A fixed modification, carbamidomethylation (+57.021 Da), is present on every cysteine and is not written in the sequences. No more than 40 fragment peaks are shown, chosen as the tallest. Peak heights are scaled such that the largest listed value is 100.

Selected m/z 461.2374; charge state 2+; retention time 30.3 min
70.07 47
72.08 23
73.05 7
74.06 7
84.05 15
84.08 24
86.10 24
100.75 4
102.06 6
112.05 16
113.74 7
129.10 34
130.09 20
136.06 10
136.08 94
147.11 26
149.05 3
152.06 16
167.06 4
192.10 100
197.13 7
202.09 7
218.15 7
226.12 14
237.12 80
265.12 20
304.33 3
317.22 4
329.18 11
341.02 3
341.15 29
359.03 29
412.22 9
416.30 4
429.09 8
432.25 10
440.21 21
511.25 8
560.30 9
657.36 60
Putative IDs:
- YTPQDVAK (confidence 99%)
Modified residues: none
Theoretical neutral mass: 920.4603 Da
Backbone bonds with an ion: 6 of 7
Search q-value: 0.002
Neutral mass: 920.460 Da
Residues the ladder does not order: Y1-T2
Peak assignments:
mz,ion
147.11,y1 +K
218.15,y2 +A
317.22,y3 +V
432.25,y4 +D
560.30,y5 +Q
657.36,y6 +P
329.18,y6^2
265.12,b2 +YT
129.10,y1-18
130.09,y1-17
237.12,a2
226.12,internal PQ
341.15,internal PQD
440.21,internal PQDV
511.25,internal PQDVA
70.07,imm P
72.08,imm V
74.06,imm T
84.05,imm Q-17
84.08,imm K-17
136.08,imm Y

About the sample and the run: Digestion of the proteins employed trypsin. Instrument | Q Exactive.